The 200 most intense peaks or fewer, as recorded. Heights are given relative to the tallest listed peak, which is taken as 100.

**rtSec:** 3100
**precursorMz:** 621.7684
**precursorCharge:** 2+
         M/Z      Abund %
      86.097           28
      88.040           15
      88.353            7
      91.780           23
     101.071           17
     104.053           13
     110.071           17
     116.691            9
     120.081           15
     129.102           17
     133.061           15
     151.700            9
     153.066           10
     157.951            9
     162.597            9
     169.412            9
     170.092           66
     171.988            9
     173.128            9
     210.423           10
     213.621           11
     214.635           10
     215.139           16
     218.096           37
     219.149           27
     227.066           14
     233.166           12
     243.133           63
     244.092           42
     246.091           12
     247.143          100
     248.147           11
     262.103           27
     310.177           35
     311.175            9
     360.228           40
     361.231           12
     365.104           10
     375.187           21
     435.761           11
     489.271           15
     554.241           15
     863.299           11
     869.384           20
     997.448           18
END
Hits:
* NMQDTVEDYK: 90%
Modified residues: none
Backbone bonds with an ion: 4 of 9
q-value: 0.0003
Precursor neutral mass: 1241.522 Da
What each peak is:
310.18,y2
554.24,y4
869.38,y7
997.45,y8
246.09,b2
129.10,y1-H2O
218.10,a2
88.04,imm(D)
101.07,imm(Q)
104.05,imm(M)

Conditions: Organism: Mus musculus. Proteolytic enzyme: trypsin. For these measurements the instrument was Q Exactive and fragmentation was done by HCD.